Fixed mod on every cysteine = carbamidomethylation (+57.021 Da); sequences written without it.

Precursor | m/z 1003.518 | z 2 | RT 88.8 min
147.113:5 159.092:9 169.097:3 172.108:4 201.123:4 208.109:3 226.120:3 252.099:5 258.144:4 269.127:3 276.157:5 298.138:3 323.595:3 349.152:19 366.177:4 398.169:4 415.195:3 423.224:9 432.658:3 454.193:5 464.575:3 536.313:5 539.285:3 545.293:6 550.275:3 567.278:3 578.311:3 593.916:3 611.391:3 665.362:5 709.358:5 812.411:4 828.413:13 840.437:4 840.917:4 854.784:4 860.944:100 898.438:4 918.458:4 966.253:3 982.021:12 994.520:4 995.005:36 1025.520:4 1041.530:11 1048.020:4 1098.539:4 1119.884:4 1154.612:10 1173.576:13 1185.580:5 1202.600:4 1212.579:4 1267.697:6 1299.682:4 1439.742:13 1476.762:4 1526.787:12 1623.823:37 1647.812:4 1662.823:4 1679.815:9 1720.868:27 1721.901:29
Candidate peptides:
- [Carbamyl]-KNPPSGDLLNVYELFEK, very high, 98%
Mods: carbamylation on the N-terminus; Calculated monoisotopic mass: 2005.0157 Da; Backbone bonds with an ion: 14 of 16; Source protein: BEN domain-containing protein 3 (BEND3, Q5T5X7); Position in protein: 142-158; Organism: Homo sapiens; Order taken from the database: G6-D7, N10-V11
Peak annotations:
147.113 5 y1
159.092 9 unknown
169.097 3 unknown
172.108 4 b1
201.123 4 unknown
208.109 3 unknown
226.120 3 unknown
252.099 5 unknown
258.144 4 y2-H2O
269.127 3 b2-NH3
276.157 5 y2
298.138 3 unknown
323.595 3 unknown
349.152 19 unknown
366.177 4 b3-NH3
398.169 4 unknown
415.195 3 unknown
423.224 9 y3
432.658 3 unknown
454.193 5 int PPSGD
464.575 3 unknown
536.313 5 y4
539.285 3 unknown
545.293 6 unknown
550.275 3 unknown
567.278 3 b5
578.311 3 unknown
593.916 3 unknown
611.391 3 unknown
665.362 5 y5
709.358 5 unknown
812.411 4 y14++
828.413 13 y6
840.437 4 unknown
840.917 4 unknown
854.784 4 unknown
860.944 100 y15++
898.438 4 unknown
918.458 4 unknown
966.253 3 unknown
982.021 12 unknown
994.520 4 prec-H2O++
995.005 36 prec-NH3++
1025.520 4 unknown
1041.530 11 y8
1048.020 4 unknown
1098.539 4 unknown
1119.884 4 unknown
1154.612 10 y9
1173.576 13 unknown
1185.580 5 unknown
1202.600 4 unknown
1212.579 4 unknown
1267.697 6 y10
1299.682 4 unknown
1439.742 13 y12
1476.762 4 unknown
1526.787 12 y13
1623.823 37 y14
1647.812 4 unknown
1662.823 4 unknown
1679.815 9 unknown
1720.868 27 y15
1721.901 29 unknown

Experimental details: Source organism: Homo sapiens. Sample conditions: strain: U2OS; treatment: hydroxyurea; time: 2 h; extract: His10-SUMO-2 conjugate purification (denaturing). The digesting enzyme was trypsin. Precursor fragmentation: HCD.